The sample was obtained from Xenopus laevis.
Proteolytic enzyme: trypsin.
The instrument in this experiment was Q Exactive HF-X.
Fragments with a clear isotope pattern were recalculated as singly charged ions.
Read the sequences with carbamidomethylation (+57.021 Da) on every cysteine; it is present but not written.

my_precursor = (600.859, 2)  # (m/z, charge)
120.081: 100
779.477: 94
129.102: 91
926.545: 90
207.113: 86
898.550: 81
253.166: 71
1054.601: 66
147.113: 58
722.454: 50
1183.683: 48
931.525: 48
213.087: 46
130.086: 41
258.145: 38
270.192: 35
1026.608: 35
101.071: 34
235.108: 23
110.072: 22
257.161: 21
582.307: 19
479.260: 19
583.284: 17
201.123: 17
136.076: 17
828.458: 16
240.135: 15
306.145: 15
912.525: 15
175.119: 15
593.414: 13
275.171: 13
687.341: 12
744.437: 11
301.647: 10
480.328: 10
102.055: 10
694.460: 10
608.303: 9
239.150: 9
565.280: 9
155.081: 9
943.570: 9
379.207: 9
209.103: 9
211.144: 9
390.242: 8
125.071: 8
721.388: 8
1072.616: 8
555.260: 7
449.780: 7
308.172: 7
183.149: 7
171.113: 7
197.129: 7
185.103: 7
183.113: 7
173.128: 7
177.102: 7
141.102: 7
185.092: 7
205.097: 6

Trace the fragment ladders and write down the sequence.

The precursor has m/z 600.859 and charge 2+, which gives a neutral mass of 1199.703 Da.

y ladder from the C-terminus, baseline water + proton = 19.018:
y1 147.113: +128.095 = K
y2 275.171: +128.058 = Q
y4 479.260: +204.089 = a gap that could be F + G
y5 608.303: +129.043 = E
y6 721.388: +113.085 = L/I
y8 931.525: +210.137 = a gap that could be L/I + P
What is left from the last y ion to MH+: 269.19 = a gap that could be L/I + R

The b-ion series, read from the N-terminus, with a start of 1.007 (one proton):
b2 270.192: +269.185 = a gap that could be L/I + R
b4 480.328: +210.136 = a gap that could be L/I + P
b5 593.414: +113.086 = L/I
b6 722.454: +129.040 = E
b7 779.477: +57.023 = G
b8 926.545: +147.068 = F
b9 1054.601: +128.056 = Q
Step from the last b ion to MH+ less water: 128.10 = K

Result: [269.185 Da][210.136 Da]LEGFQK, incomplete where a mass is shown. Mass does not tell L from I, so L stands for either.

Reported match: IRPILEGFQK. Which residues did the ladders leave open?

269.185 Da is IR, whose residues add up to 269.185.
210.136 Da is PI, whose residues add up to 210.137.
Its calculated mass is 1199.703 Da, and the precursor gives 1199.703.

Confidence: near certain, 99%
Interpreted peaks: 101.071 [immonium Q] | 102.055 [immonium E] | 120.081 [immonium F] | 129.102 [y1-H2O] | 130.086 [y1-NH3] | 147.113 [y1] | 177.102 [int. GF-CO] | 183.149 [int. PI-CO] | 205.097 [int. GF] | 211.144 [int. PI] | 253.166 [b2-NH3] | 257.161 [y2-H2O] | 258.145 [y2-NH3] | 270.192 [b2] | 275.171 [y2] | 390.242 [b7++] | 479.260 [y4] | 480.328 [b4] | 593.414 [b5] | 608.303 [y5] | 694.460 [a6] | 721.388 [y6] | 722.454 [b6] | 779.477 [b7] | 898.550 [a8] | 926.545 [b8] | 931.525 [y8] | 1026.608 [a9] | 1054.601 [b9]